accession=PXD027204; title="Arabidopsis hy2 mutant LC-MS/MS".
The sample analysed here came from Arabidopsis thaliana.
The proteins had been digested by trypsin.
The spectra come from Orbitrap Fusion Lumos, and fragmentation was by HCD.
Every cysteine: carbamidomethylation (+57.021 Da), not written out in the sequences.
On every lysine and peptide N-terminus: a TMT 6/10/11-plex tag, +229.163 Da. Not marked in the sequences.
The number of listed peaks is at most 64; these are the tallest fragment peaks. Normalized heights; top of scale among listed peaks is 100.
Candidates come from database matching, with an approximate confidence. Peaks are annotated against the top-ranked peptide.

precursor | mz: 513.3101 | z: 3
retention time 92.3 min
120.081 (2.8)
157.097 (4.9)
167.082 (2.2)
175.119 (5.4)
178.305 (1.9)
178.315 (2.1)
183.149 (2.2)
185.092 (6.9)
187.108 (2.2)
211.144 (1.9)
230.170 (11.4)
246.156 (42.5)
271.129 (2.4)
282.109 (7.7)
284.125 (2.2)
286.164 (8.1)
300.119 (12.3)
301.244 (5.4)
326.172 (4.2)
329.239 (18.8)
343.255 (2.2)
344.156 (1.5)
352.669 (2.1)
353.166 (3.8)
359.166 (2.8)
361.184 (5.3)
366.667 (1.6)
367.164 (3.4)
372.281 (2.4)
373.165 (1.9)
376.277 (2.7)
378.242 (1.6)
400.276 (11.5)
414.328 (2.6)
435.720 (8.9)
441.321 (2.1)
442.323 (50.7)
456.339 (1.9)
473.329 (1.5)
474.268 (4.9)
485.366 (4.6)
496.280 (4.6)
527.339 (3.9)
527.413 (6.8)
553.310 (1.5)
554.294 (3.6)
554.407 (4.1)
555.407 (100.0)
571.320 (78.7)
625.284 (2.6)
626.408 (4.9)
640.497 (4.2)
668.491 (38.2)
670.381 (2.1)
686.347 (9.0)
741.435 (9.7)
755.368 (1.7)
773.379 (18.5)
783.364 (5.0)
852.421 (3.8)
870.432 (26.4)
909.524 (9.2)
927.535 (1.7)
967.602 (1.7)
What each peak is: y1 (175.119), y2 (246.156), y3 (361.184), y4 (474.268), y5 (571.320), y5^2 (286.164), y6 (686.347), y7 (773.379), y8 (870.432), y8^2 (435.720), b1 (329.239), b2 (442.323), b3 (555.407), b4 (668.491), b7 (967.602), y3-NH3 (344.156), y5-H2O (553.310), y5-NH3 (554.294), y7-H2O (755.368), y8-H2O (852.421), a1 (301.244), a2 (414.328), a3 (527.413), a4 (640.497), int(PS-CO) (157.097), int(PS-H2O) (167.082), int(LP-CO) (183.149), int(PS) (185.092), int(LP) (211.144), int(PSD-H2O) (282.109), int(PSD) (300.119), int(DPL) (326.172), int(PSDPLD) (625.284), intact tag (230.170)
First choice: VLLLPSDPLDAR, confident, 99%
Mods: only the fixed ones
Molecular formula: C67[13C]4H121N16[15N]O20
Calculated monoisotopic mass: 1536.9078 Da
Explained intensity: 83%
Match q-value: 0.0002
Neutral mass: 1536.908 Da